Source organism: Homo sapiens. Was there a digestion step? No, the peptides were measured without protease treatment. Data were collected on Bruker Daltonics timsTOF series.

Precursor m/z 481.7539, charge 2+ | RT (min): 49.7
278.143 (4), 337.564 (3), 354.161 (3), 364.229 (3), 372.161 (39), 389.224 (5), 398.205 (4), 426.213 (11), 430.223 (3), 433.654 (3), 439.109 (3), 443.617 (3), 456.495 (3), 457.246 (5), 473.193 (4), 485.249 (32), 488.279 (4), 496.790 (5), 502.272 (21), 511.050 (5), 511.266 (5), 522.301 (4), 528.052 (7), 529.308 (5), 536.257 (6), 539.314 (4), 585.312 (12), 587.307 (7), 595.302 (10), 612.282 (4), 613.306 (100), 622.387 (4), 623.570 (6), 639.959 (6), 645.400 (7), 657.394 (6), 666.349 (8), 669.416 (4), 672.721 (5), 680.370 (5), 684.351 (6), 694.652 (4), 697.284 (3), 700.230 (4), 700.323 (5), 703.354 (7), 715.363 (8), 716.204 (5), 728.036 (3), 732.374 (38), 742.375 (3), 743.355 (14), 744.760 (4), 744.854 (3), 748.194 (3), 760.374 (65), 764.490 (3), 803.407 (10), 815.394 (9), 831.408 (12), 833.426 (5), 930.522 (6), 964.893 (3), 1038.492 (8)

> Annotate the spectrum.
b3 +SHF	372.161
b4 +L	485.249
b5 +Q	613.306
b6 +F	760.374
b7 +A	831.408
b5-H2O	595.302
b6-NH3	743.355
a4	457.246
a5	585.312
a6	732.374
a7	803.407

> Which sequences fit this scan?
SHFLQFAL (confidence 98%)

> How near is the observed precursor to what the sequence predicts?
The calculated m/z equals 481.7584; accordingly, the error equals -9.2 ppm.

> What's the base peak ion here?
The peak at m/z 613.306 comes from b5, that is, the first 5 residues (SHFLQ), charge 1+.